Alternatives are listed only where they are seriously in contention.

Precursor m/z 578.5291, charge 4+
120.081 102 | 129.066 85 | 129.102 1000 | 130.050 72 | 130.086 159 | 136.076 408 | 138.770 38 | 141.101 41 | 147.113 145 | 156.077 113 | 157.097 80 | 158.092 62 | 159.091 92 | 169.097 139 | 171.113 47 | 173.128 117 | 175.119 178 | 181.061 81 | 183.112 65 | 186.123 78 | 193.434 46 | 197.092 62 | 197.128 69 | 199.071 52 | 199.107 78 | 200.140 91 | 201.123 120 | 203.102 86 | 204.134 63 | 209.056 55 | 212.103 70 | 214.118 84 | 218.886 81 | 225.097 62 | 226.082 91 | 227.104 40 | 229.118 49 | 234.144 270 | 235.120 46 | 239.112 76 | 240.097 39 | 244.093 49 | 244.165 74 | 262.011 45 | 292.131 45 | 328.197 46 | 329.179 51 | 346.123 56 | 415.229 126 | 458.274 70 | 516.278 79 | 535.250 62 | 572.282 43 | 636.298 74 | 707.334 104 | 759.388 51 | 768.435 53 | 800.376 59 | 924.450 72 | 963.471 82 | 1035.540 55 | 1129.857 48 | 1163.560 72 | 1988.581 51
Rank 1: ENTEDLYVKEETTKDTPNGK - highly likely, 90%
Monoisotopic mass: 2310.0863 Da
Error: +0.4 ppm
Explained intensity: 35%
Cleavages seen: 5 of 19
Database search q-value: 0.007
Order not shown by the fragments: E1-N2, T3-D15, P17-N18
Fragment ions:
m/z 129.102: y1-H2O
m/z 130.086: y1-NH3
m/z 136.076: Y immonium
m/z 147.113: y1
m/z 186.123: y2-H2O
m/z 204.134: y2
m/z 226.082: b2-H2O
m/z 244.093: b2
m/z 415.229: y4
m/z 516.278: y5

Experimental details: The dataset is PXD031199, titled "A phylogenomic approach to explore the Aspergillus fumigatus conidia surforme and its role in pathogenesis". Experimental condition: material: conidial surface peptides (trypsin shaving); medium: potato dextrose agar. Proteolytic enzyme: trypsin. Tandem mass spectra were obtained on Q Exactive HF.